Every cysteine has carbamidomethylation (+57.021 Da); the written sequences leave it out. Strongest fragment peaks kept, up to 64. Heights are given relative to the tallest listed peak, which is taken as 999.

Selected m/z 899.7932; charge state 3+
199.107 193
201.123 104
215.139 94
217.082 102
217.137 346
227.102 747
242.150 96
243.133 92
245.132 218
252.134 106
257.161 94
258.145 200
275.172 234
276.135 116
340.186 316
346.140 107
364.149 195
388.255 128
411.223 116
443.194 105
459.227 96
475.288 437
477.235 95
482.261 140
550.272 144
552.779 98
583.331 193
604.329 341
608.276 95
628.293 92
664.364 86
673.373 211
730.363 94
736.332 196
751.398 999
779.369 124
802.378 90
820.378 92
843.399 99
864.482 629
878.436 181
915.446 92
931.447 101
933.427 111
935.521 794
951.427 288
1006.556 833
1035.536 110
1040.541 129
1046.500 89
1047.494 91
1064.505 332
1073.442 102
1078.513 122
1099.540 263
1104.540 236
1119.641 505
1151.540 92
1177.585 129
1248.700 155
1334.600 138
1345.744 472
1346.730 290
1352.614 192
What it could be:
1. LMSEFQSQISSNPELAAIFESIQK [0.99]
Modified residues: none
Chemical formula: C119H189N29O40S
Share of listed intensity explained: 76%
Backbone bonds with an ion: 16 of 23
Species: Homo sapiens
Order taken from the database: L1-M2, S3-F5, S7-Q8, S11-N12, P13-E14, Q23-K24
Peak annotations:
int PE-CO: 199.107
int IS: 201.123
int EL-CO: 215.139
int SE: 217.082
a2: 217.137
int PE: 227.102
int QI: 242.150
int EL: 243.133
b2: 245.132
y2-H2O: 257.161
y2-NH3: 258.145
y2: 275.172
int FQ: 276.135
int PEL: 340.186
int SEF-H2O: 346.140
int SEF: 364.149
y3: 388.255
int PELA: 411.223
b4-H2O: 443.194
y4: 475.288
int IFES: 477.235
int PELAA: 482.261
y5: 604.329
b5: 608.276
y12-H2O^2: 664.364
y12^2: 673.373
b6: 736.332
y6: 751.398
y7: 864.482
y8: 935.521
b8: 951.427
y9: 1006.556
b9-H2O: 1046.500
b9: 1064.505
y10: 1119.641
b10: 1151.540
b12-H2O: 1334.600
y12: 1345.744
b12: 1352.614

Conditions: The analysed material came from Homo sapiens. Sample details: strain: HCA2-hTert; material: primary fibroblasts; genotype: ATG7 knockout; treatment: heavy SILAC labeling (13C6 Arg, 13C6 Lys); time: 6 days of labeling; medium: SILAC MEM with 15% dialyzed FBS; setting: confluent quiescent culture. Fragmentation: HCD.